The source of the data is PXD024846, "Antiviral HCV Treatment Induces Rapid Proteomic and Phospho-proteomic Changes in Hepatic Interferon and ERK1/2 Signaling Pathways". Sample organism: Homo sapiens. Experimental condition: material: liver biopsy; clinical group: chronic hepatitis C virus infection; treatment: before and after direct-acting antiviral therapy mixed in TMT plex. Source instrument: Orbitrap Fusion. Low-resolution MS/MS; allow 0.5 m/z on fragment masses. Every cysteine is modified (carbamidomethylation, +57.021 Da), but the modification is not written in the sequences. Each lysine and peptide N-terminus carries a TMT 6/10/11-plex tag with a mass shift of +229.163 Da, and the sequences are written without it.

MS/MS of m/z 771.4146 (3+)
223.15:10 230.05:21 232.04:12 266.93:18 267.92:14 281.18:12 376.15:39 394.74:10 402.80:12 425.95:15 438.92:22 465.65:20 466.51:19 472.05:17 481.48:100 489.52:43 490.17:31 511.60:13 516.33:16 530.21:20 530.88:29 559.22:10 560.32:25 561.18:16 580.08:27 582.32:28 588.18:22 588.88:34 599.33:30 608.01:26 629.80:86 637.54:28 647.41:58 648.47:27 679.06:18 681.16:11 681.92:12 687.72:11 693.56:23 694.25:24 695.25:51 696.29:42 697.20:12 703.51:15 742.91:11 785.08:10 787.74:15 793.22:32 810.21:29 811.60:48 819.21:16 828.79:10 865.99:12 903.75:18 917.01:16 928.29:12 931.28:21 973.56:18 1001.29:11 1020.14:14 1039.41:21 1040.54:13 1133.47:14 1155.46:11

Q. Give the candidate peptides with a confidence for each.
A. GIS(ph)LLHEVDTQYSALK [99%]

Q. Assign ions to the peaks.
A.
m/z 376.15: y1
m/z 465.65: b6^2
m/z 481.48: b7-98^2
m/z 489.52: y2
m/z 530.21: b7^2
m/z 560.32: y3
m/z 580.08: b8^2
m/z 582.32: b4-98
m/z 588.18: b9-98^2
m/z 637.54: b9^2
m/z 647.41: y4
m/z 648.47: y4 M+1
m/z 687.72: b10^2
m/z 695.25: b5-98
m/z 742.91: b11-18^2
m/z 793.22: b5
m/z 810.21: y5
m/z 1039.41: y7
m/z 1040.54: y7 M+1